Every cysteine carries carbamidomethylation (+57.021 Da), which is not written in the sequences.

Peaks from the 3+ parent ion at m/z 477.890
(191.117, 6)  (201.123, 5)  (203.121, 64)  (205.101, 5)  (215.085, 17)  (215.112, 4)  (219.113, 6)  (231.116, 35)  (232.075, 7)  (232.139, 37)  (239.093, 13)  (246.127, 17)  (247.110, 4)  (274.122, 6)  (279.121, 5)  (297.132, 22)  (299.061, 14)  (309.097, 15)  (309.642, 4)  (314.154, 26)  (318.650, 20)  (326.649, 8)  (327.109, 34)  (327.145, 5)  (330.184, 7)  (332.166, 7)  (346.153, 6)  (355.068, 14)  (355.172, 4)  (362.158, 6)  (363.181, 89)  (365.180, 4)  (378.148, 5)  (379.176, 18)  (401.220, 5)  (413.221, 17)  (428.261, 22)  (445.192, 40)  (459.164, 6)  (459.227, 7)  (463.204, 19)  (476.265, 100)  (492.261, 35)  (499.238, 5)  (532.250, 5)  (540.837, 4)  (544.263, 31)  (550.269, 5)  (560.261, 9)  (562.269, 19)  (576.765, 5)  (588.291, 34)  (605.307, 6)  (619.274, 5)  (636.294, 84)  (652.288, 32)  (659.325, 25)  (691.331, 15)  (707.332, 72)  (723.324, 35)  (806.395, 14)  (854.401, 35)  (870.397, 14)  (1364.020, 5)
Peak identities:
m/z 232.14: y2+
m/z 379.18: y3+
m/z 492.26: y4+
m/z 652.29: y5+
m/z 326.65: y5++
m/z 723.32: y6+
m/z 870.40: y7+
m/z 231.12: b2+
m/z 362.16: b3+
m/z 463.20: b4+
m/z 562.27: b5+
m/z 215.11: y2-NH3+
m/z 428.26: y4-CH4SO+
m/z 588.29: y5-CH4SO+
m/z 659.33: y6-CH4SO+
m/z 806.40: y7-CH4SO+
m/z 445.19: b4-H2O+
m/z 544.26: b5-H2O+
m/z 691.33: b6-H2O+
m/z 203.12: a2+
m/z 314.15: int VMT-H2O
m/z 332.17: int VMT
Possible identities:
1. MVMTVFACLM(+15.99)GR (about even)
2. MVM(+15.99)TVFACLMGR (less likely)
3. M(+15.99)VMTVFACLMGR (less likely)
These differ only in where the modification sits.
From protein: Plastin-3 (PLS3, P13797)
Location: 614-625
Species: Homo sapiens
Observed mass: 1430.648 Da

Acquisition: The material is from Homo sapiens. The sample: strain: U87 glioma cell line; genotype: EGFRvIII mutant; treatment: erlotinib; extract: phosphotyrosine immunoprecipitation. The proteins had been digested by trypsin. The spectra were recorded with HCD fragmentation.